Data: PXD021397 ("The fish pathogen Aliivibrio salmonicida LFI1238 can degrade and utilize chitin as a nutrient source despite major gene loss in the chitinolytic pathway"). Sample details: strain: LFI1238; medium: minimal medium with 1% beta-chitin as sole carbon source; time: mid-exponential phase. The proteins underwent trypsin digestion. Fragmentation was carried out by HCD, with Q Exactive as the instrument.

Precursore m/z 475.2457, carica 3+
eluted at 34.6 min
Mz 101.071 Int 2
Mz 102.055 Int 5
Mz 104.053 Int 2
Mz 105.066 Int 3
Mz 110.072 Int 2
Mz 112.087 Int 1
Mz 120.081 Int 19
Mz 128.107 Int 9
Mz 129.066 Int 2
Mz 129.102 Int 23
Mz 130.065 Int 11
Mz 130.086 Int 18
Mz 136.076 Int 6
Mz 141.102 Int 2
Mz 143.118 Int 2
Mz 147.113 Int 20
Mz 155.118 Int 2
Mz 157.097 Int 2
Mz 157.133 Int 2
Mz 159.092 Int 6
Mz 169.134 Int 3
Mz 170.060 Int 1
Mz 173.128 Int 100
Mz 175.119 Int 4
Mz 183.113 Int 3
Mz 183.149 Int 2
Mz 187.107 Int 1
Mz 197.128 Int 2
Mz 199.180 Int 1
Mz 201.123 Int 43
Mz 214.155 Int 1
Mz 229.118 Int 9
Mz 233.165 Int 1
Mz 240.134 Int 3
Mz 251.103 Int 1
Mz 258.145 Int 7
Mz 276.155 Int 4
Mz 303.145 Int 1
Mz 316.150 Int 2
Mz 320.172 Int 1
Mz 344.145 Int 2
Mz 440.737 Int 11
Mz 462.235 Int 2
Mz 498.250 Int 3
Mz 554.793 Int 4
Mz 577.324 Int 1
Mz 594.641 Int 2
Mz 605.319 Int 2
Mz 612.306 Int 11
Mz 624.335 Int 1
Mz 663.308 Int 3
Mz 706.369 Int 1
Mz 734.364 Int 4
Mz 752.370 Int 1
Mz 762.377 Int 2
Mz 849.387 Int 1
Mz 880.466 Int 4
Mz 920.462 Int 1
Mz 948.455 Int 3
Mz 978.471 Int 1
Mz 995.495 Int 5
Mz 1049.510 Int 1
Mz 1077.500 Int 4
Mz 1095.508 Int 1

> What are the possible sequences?
SIDLDYRVWEK
Confidence in the match: very strong

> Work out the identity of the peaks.
147.113  y1
276.155  y2
462.235  y3
880.466  y6
440.737  y6++
995.495  y7
498.250  y7++
554.793  y8++
612.306  y9++
201.123  b2
316.150  b3
129.102  y1-H2O
130.086  y1-NH3
258.145  y2-H2O
978.471  y7-NH3
183.113  b2-H2O
173.128  a2
229.118  internal ID
320.172  internal YR
344.145  internal DLD
605.319  internal YRVW
102.055  imm. E
112.087  imm. R-NH3
136.076  imm. Y
159.092  imm. W

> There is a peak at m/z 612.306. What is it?
m/z 612.306: y9++, the last 9 residues (DLDYRVWEK), charge 2+.

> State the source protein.
Macrodomain Ter protein (matP, B6ELS5), residues 93 to 103.